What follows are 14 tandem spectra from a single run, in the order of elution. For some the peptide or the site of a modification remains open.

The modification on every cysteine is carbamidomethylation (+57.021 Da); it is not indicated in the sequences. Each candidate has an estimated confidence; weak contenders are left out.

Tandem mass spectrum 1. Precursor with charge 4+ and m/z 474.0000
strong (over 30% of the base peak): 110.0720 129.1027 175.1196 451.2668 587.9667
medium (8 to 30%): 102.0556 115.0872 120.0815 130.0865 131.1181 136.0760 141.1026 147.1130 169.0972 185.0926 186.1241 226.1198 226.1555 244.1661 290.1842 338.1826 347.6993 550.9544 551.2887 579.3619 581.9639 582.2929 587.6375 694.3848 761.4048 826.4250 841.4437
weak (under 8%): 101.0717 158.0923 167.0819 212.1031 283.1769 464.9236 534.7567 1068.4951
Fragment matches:
y1+ 175.1196
y2+ 338.1826
y3+ 451.2668
y4+ 579.3619
y4++ 290.1842
y5+ 694.3848
y5++ 347.6993
y11+++ 464.9236
y12++ 761.4048
y13+++ 550.9544
y1-NH3+ 158.0923
imm. E 102.0556
imm. Y 136.0760
y13+++ 13C 551.2887
Putative peptide: IQ(+0.98)EELRGKEDDKIYR
Probability: 70%
Other contenders: IQEELRGKEDDKIYR picked at isotope +1 [25%]
Either deamidation, or the instrument picked a heavier isotope.

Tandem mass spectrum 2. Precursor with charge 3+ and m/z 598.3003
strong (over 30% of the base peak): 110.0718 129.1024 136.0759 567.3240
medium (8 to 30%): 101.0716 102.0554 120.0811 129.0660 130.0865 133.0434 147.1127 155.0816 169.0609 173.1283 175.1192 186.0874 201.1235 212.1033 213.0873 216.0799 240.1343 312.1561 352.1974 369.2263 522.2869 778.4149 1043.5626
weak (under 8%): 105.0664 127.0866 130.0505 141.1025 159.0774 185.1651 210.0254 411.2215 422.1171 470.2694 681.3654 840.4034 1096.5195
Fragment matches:
y1+ 175.1192
y3+ 369.2263
y4+ 470.2694
y5+ 567.3240
y6+ 681.3654
y7+ 778.4149
y10+ 1043.5626
y10++ 522.2869
y3-NH3+ 352.1974
a1+ 129.1024
imm. C(cam) 133.0434
Putative peptide: (+43.01)-ISCMSKPPAPNPTPPR
Probability: 85%
Other contenders: ISCMSK(+43.01)PPAPNPTPPR [5%]
Positional isomers that this scan does not fully resolve.
Theoretical neutral mass: 1791.8760 Da
Share of listed intensity explained: 41%

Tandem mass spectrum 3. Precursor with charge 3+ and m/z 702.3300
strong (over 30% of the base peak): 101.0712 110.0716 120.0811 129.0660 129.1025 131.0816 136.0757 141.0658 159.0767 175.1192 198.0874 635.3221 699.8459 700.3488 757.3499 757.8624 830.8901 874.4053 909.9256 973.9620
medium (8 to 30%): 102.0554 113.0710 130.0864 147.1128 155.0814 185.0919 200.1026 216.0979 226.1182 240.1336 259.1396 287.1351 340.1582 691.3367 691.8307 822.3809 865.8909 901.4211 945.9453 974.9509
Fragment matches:
y1+ 175.1192
y10++ 635.3221
y11++ 699.8459
y12++ 757.3499
y13++ 830.8901
y14++ 874.4053
y15++ 909.9256
y17++ 973.9620
b2+ 159.0767
b3+ 216.0979
b4+ 287.1351
y11-NH3++ 691.3367
y13-NH3++ 822.3809
y14-NH3++ 865.8909
y15-NH3++ 901.4211
b2-H2O+ 141.0658
b3-H2O+ 198.0874
b5-H2O+ 340.1582
a2+ 131.0816
a4+ 259.1396
internal GA 129.0660
internal GAA 200.1026
imm. Q 101.0712
imm. E 102.0554
imm. F 120.0811
imm. Y 136.0757
y11++ 13C 700.3488
Putative peptide: GTGAASFDEFGNSKYQNRR
Probability: 99%
Other contenders: n/a
Theoretical neutral mass: 2103.9722 Da
Share of listed intensity explained: 75%

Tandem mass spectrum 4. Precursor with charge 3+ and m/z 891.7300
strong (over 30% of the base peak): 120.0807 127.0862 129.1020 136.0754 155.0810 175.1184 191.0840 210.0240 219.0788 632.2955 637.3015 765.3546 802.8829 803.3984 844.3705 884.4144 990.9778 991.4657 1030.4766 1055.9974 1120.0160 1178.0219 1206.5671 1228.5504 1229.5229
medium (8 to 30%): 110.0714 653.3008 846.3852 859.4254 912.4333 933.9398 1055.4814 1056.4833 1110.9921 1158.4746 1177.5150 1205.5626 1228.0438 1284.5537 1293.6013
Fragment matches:
y1+ 175.1184
y11++ 653.3008
y14++ 802.8829
y15++ 884.4144
y16++ 933.9398
y17++ 990.9778
y18++ 1055.4814
y19++ 1120.0160
y20++ 1177.5150
y21++ 1228.0438
b2+ 219.0788
y13-H2O++ 765.3546
y19-H2O++ 1110.9921
b2-CH4SO+ 155.0810
a2+ 191.0840
imm. Y 136.0754
y20++ 13C 1178.0219
y21++ 13C 1228.5504
Putative peptide: M(+15.99)ATDEENVYGLEENAQSRQESTR
Probability: 90%
Other contenders: n/a
Theoretical neutral mass: 2672.1620 Da
Share of listed intensity explained: 50%

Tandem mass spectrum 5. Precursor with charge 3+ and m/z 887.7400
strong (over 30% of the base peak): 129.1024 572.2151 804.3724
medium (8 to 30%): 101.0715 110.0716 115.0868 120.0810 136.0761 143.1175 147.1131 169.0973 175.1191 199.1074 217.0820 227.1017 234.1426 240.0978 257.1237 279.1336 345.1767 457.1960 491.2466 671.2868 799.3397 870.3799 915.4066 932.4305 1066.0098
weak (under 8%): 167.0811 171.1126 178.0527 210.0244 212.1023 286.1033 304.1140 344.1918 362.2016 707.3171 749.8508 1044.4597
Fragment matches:
y1+ 147.1131
y2+ 234.1426
y3+ 362.2016
y4+ 491.2466
y6+ 707.3171
y7+ 804.3724
y8+ 932.4305
b2+ 171.1126
y1-H2O+ 129.1024
y3-H2O+ 344.1918
y3-NH3+ 345.1767
y8-NH3+ 915.4066
a2+ 143.1175
internal SDT-H2O 286.1033
internal SDT 304.1140
internal PETE 457.1960
internal PETED 572.2151
internal PETEDV 671.2868
imm. Q 101.0715
Putative peptide: AVPETEDVQ(+0.98)ASVSDTAQQPSEEQSK
Probability: 40%
Other contenders: AVPETEDVQASVSDTAQ(+0.98)QPSEEQSK [35%]; AVPETEDVQASVSDTAQQPSEEQSK picked at isotope +1 [15%]

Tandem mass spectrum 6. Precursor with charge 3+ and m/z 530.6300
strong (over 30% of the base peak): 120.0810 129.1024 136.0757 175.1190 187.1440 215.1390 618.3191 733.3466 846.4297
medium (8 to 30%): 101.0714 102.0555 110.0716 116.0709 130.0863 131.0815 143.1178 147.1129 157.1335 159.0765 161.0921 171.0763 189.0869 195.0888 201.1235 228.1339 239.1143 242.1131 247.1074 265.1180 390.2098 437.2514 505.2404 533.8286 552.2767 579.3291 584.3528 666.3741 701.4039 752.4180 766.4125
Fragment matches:
y1+ 175.1190
y9++ 533.8286
y10++ 584.3528
y12++ 701.4039
b2+ 189.0869
y6-NH3+ 752.4180
b2-H2O+ 171.0763
b3-H2O+ 242.1131
a2+ 161.0921
imm. Y 136.0757
Putative peptide: TSAYTLIAPNINRR
Probability: 90%
Other contenders: n/a
Theoretical neutral mass: 1588.8685 Da
Share of listed intensity explained: 24%

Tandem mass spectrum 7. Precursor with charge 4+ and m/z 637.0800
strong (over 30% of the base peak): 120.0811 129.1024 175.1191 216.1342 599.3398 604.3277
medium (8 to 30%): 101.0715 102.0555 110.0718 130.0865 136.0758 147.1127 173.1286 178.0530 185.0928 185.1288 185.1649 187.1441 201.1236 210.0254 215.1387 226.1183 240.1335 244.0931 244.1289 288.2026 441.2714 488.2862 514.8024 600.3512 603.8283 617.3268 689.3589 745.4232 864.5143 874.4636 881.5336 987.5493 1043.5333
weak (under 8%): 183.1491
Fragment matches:
y1+ 175.1191
y2+ 288.2026
y4+ 488.2862
y5+ 617.3268
y6+ 745.4232
y7+ 874.4636
y8+ 987.5493
imm. Q 101.0715
imm. E 102.0555
Putative peptide: KVENEDMNKDQILLEKEAELR picked at isotope +1
Probability: 85%
Other contenders: other [15%]
Theoretical neutral mass: 2543.2901 Da
Share of listed intensity explained: 19%

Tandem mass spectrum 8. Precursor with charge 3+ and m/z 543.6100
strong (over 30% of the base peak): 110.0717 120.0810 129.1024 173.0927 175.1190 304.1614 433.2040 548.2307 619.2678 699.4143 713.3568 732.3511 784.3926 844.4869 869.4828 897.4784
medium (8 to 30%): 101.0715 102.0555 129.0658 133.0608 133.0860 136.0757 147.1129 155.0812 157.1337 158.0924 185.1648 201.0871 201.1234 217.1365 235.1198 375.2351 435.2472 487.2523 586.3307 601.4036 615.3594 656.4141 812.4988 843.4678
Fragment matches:
y1+ 175.1190
y2+ 304.1614
y3+ 433.2040
y4+ 548.2307
y5+ 619.2678
y6+ 732.3511
b2+ 129.0658
b7+ 713.3568
b8+ 784.3926
b9+ 897.4784
y1-NH3+ 158.0924
a2+ 101.0715
a9+ 869.4828
internal AE-CO 173.0927
internal AE 201.0871
imm. E 102.0555
Putative peptide: AGAERLDALLADEER
Probability: 90%
Other contenders: n/a
Theoretical neutral mass: 1627.8166 Da
Share of listed intensity explained: 58%

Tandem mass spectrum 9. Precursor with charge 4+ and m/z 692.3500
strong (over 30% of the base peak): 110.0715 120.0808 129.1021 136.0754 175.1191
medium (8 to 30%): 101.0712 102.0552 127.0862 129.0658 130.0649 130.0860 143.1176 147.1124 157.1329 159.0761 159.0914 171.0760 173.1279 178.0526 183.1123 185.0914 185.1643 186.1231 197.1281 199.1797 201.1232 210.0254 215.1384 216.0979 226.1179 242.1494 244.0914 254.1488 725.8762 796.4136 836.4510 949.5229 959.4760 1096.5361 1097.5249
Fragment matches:
y1+ 175.1191
y6+ 796.4136
y7+ 959.4760
y8+ 1096.5361
b2+ 159.0761
b3-H2O+ 254.1488
imm. Q 101.0712
imm. E 102.0552
imm. H 110.0715
imm. Y 136.0754
Putative peptide: ASLLQNESTNEQLQIHYKVCYAR picked at isotope +1
Probability: 85%
Other contenders: other [15%]
Theoretical neutral mass: 2764.3603 Da
Share of listed intensity explained: 35%

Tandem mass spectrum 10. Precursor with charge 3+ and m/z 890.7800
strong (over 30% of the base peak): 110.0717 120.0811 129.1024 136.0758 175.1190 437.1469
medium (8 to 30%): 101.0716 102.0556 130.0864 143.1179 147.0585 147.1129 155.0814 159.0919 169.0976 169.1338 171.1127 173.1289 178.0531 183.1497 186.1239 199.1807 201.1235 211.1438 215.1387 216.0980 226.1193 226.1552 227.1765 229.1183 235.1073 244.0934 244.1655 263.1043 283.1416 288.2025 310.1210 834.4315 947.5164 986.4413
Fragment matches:
y1+ 147.1129
y2+ 244.1655
y8+ 834.4315
y9+ 947.5164
b3+ 437.1469
y1-H2O+ 129.1024
y1-NH3+ 130.0864
y2-H2O+ 226.1552
imm. Q 101.0716
imm. F 120.0811
imm. Y 136.0758
Putative peptide: (+43.01)-DFMYVSQDPKDQLLLGPTYATPK
Probability: 60%
Other contenders: other [40%]

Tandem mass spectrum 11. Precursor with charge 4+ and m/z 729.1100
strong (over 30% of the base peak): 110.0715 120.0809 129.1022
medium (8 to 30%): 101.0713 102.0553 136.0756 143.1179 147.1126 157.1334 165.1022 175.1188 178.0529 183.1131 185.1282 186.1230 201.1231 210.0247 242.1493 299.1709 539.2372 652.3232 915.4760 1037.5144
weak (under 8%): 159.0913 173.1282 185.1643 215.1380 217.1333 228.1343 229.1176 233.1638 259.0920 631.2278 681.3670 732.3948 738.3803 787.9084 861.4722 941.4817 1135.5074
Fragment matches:
y1+ 175.1188
y4+ 539.2372
y5+ 652.3232
y9+ 1037.5144
b5+ 631.2278
b9+ 1135.5074
imm. Q 101.0713
imm. H 110.0715
imm. F 120.0809
Putative peptide: FCADHPFLFFIQHSKTNGILFCGR picked at isotope +1
Probability: 90%
Other contenders: n/a
Theoretical neutral mass: 2911.4050 Da
Share of listed intensity explained: 40%

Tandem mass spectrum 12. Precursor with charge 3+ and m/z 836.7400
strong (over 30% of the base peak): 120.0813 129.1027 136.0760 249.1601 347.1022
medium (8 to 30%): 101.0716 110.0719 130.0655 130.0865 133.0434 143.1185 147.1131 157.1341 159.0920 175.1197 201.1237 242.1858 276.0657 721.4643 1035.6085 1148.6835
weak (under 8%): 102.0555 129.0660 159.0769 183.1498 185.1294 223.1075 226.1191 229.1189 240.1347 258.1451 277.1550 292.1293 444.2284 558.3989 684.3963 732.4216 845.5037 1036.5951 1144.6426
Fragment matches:
y1+ 147.1131
y5+ 558.3989
y6+ 721.4643
y8+ 1035.6085
y9+ 1148.6835
b2+ 277.1550
y1-H2O+ 129.1027
y1-NH3+ 130.0865
a2+ 249.1601
internal CDA 347.1022
imm. Q 101.0716
imm. C(cam) 133.0434
imm. Y 136.0760
imm. W 159.0920
Putative peptide: YLCDAYQCADVIWQYGLLKK picked at isotope +1
Probability: 80%
Other contenders: YLCDAYQ(+0.98)CADVIWQYGLLKK [5%]
Either deamidation, or the instrument picked a heavier isotope.

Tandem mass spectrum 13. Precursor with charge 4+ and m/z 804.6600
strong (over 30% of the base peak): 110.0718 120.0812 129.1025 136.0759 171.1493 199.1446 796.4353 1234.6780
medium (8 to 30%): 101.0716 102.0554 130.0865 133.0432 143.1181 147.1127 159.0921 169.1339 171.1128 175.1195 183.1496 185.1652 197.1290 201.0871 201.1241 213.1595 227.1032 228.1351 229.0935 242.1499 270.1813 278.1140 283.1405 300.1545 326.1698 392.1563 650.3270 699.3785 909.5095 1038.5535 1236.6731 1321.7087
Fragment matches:
y1+ 147.1127
y6+ 699.3785
y7+ 796.4353
y8+ 909.5095
y9+ 1038.5535
y11+ 1234.6780
y12+ 1321.7087
b2+ 199.1446
b3+ 270.1813
y1-H2O+ 129.1025
y1-NH3+ 130.0865
a2+ 171.1493
internal VA-CO 143.1181
internal PV-CO 169.1339
internal VA 171.1128
internal PV 197.1290
internal AE 201.0871
internal IN 228.1351
internal NN 229.0935
internal LQ 242.1499
internal NY 278.1140
internal VAE 300.1545
internal PVE 326.1698
internal NNY 392.1563
internal PFGGYK 650.3270
imm. Q 101.0716
imm. E 102.0554
imm. F 120.0812
imm. C(cam) 133.0432
imm. Y 136.0759
Putative peptide: VVAELQAGTCFINNYNVSPVELPFGGYKK picked at isotope +1
Probability: 25%
Other contenders: VVAELQAGTCFIN(+0.98)NYNVSPVELPFGGYKK [20%]; VVAELQAGTCFINN(+0.98)YNVSPVELPFGGYKK [20%]; VVAELQAGTCFINNYN(+0.98)VSPVELPFGGYKK [15%]; other [20%]

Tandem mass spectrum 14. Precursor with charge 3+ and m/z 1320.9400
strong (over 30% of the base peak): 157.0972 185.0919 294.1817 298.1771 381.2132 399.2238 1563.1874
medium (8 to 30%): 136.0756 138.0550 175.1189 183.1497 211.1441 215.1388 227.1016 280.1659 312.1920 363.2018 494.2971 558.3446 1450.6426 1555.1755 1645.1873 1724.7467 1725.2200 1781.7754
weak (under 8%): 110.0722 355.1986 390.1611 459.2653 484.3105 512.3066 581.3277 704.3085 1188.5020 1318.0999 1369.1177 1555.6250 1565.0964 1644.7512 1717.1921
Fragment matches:
y1+ 175.1189
y4+ 558.3446
y22++ 1318.0999
y26++ 1563.1874
y27++ 1644.7512
y28++ 1724.7467
b2+ 185.0919
b3+ 298.1771
b4+ 399.2238
b5+ 512.3066
b3-H2O+ 280.1659
b4-H2O+ 381.2132
b5-H2O+ 494.2971
a2+ 157.0972
a5+ 484.3105
internal PL-CO 183.1497
internal PL 211.1441
internal LT 215.1388
internal PE 227.1016
internal PLT-H2O 294.1817
internal PLT 312.1920
imm. Y 136.0756
Putative peptide: SPLTICYPEYTGSNTYEEAAAYIQCQFEDLNRR picked at isotope +1
Probability: 90%
Other contenders: n/a
Theoretical neutral mass: 3958.7778 Da
Share of listed intensity explained: 80%

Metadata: Source species: Homo sapiens. Sample details: material: peripheral blood mononuclear cells; treatment: inflammatory stimulation plus dexamethasone; extract: cytoplasmic proteins. The digestion used trypsin. Fragmentation mode: HCD.